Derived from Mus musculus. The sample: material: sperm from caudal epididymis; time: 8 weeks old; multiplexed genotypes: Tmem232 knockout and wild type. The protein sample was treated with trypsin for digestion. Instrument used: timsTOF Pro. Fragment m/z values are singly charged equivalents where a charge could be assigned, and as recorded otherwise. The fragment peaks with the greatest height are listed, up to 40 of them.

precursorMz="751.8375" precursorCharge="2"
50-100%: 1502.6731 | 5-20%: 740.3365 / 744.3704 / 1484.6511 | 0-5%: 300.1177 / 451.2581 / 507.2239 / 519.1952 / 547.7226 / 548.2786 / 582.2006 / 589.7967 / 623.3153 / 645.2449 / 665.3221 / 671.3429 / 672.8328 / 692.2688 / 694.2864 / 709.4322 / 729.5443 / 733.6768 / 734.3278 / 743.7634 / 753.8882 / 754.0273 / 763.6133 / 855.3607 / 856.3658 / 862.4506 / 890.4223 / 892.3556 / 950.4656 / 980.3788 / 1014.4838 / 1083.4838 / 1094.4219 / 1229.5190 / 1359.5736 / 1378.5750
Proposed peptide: [Delta:H(2)C(2)]-HEQNIDC[Carbamidomethyl]GGGYVK (35%)
Explained peaks: 547.72: b10 2+, 740.34: y7, 855.36: y8, 980.38: b8, 1094.42: b10